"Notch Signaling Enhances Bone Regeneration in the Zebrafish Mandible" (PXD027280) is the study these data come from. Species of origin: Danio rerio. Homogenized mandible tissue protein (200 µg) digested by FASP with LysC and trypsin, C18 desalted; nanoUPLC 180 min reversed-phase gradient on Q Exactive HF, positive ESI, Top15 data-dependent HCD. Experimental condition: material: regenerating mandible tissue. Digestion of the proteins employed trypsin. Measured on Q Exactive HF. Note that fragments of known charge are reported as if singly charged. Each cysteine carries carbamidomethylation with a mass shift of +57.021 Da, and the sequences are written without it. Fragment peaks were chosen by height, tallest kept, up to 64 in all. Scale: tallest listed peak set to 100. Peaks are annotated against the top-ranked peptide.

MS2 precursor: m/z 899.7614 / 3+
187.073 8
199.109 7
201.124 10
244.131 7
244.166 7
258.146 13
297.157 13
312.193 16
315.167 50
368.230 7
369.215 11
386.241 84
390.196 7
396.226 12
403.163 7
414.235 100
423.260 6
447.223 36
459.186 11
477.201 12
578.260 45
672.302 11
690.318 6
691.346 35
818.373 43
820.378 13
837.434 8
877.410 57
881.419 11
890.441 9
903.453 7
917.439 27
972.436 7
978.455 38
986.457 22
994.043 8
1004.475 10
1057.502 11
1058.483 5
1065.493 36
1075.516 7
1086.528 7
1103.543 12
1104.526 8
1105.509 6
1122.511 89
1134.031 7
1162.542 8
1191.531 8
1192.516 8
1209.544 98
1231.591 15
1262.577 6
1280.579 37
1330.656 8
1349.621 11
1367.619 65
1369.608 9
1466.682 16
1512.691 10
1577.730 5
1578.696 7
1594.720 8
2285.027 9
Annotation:
mz,ion
390.20,y3
447.22,y4
578.26,y5
691.35,y6
820.38,y7
877.41,y8
978.46,y9
1065.49,y10
1122.51,y11
1209.54,y12
1280.58,y13
1367.62,y14
1466.68,y15
1594.72,y16
258.15,b3
315.17,b4
414.24,b5
1103.54,b12
1231.59,b13
1330.66,b14
1191.53,y12-H2O
1192.52,y12-NH3
1262.58,y13-H2O
1577.73,y16-NH3
297.16,b4-H2O
396.23,b5-H2O
972.44,b11-H2O
386.24,a5
187.07,internal GE
201.12,internal SI
403.16,internal PSMS
Peptide call: SGLGVPSMSSSIQVSASGSTGEIMGNEK (firm)
PTMs: none; Share of listed intensity explained: 73%; Bonds covered: 17 of 27; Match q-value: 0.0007; Neutral mass: 2696.262 Da